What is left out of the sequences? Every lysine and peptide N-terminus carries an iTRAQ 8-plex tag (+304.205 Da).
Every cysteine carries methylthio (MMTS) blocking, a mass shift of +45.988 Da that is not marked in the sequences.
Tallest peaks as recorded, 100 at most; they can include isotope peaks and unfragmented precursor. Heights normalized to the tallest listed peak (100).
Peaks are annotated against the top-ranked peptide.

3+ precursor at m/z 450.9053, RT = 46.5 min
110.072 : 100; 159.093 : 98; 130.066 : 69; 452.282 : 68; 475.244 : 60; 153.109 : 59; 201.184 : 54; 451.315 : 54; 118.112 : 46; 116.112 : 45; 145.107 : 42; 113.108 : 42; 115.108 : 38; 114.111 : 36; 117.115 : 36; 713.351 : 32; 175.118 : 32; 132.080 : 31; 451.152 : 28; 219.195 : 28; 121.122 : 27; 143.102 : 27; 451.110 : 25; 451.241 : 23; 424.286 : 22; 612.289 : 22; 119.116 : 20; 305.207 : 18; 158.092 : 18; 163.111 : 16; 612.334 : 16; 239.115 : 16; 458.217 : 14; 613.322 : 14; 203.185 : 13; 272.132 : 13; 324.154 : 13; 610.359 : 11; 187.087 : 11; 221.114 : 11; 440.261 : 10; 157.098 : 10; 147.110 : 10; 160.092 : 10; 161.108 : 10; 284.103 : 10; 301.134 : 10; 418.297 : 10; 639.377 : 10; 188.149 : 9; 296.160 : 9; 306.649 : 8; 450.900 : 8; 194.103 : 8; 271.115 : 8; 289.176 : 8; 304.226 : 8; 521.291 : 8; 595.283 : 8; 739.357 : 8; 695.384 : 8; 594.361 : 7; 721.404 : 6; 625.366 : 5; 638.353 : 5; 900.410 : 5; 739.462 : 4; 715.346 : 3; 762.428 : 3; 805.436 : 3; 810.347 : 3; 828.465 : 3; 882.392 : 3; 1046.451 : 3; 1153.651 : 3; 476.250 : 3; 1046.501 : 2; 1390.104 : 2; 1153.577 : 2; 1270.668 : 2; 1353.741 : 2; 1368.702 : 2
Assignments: y1 (175.118), y3 (475.244), y4 (612.289), y4(2+) (306.649), y5 (713.351), b2 (638.353), y1-NH3 (158.092), y2-NH3 (272.132), y3-NH3 (458.217), y4-NH3 (595.283), y6-NH3 (882.392), b3-H2O (721.404), a1 (424.286), a2 (610.359), p(3+) (450.900), H immonium (110.072), W immonium (159.093), tag reporter (113.108), tag reporter (114.111), tag reporter (115.108), tag reporter (116.112), tag reporter (117.115), tag reporter (118.112), tag reporter (119.116), tag reporter (121.122), y3 13C (476.250)
Rank 1: FWTHWNR
Conf.: 0.90
Matched intensity: 47%; Bond coverage: 4 of 6; Protein's organism: Homo sapiens; Observed mass: 1349.694 Da

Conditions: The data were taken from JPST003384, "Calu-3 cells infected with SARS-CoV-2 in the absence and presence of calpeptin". Species: Homo sapiens. Cleaved with trypsin. Mass spectrometer used: TripleTOF 5600.